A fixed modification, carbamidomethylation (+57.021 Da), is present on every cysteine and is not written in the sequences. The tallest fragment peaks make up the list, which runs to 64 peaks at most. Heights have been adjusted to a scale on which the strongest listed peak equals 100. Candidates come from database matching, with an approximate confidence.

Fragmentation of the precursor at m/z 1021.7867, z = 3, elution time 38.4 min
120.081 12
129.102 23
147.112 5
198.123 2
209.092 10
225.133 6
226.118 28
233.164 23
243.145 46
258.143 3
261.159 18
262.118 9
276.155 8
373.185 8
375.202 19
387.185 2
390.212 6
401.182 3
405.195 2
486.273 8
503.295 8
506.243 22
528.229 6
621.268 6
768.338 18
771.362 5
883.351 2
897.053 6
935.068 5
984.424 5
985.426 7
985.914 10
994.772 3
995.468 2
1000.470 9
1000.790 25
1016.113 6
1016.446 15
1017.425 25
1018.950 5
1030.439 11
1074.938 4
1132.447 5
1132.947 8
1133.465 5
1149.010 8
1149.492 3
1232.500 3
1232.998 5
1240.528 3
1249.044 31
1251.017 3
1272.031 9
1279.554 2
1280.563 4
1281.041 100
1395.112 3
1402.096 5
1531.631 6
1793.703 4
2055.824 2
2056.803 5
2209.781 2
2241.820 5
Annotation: y1 +K 147.112; y2 +E 276.155; y3 +E 405.195; y4 +T 506.243; y5 +D 621.268; y6 +F 768.338; y8 +FD 1030.439; y17^2 1017.425; y18^2 +D 1074.938; y19^2 +D 1132.447; y21^2 +SI 1232.500; y22^2 +P 1281.041; y23^3 +K 897.053; y24^2 +N 1402.096; y24^3 935.068; b2 +LF 261.159; b3 +N 375.202; b4 +K 503.295; b22^2 1279.554; y1-H2O 129.102; y2-H2O 258.143; y3-H2O 387.185; y17-CH4SO^2 985.426; y22-H2O^2 1272.031; b2-H2O 243.145; b4-NH3 486.273; a2 233.164; precursor-NH3^3 1016.113; int FN 262.118; int FNK 390.212; int PSIDD 528.229; F immonium 120.081; precursor-NH3^3 M+1 1016.446; y19^2 M+1 1132.947; y21^2 M+1 1232.998
Potential peptides: {"LFNKPSIDDSRPM[Oxidation]SANEDFDFDTEEK": "99%"}
Chemical formula: C131H195N33O50S | Error: -2.2 ppm | Matched intensity: 69% | Cleavages seen: 14 of 25 | Protein match: Putative ankyrin repeat domain-containing protein 26-like protein (ANKRD26P1, Q6NSI1) | Species: Homo sapiens | Order not shown by the fragments: L1-F2, S6-I7, S10-D18, F19-D20

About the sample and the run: In terms of species, the sample is from Homo sapiens. Protease for the digest: trypsin. For these spectra the fragmentation method was HCD.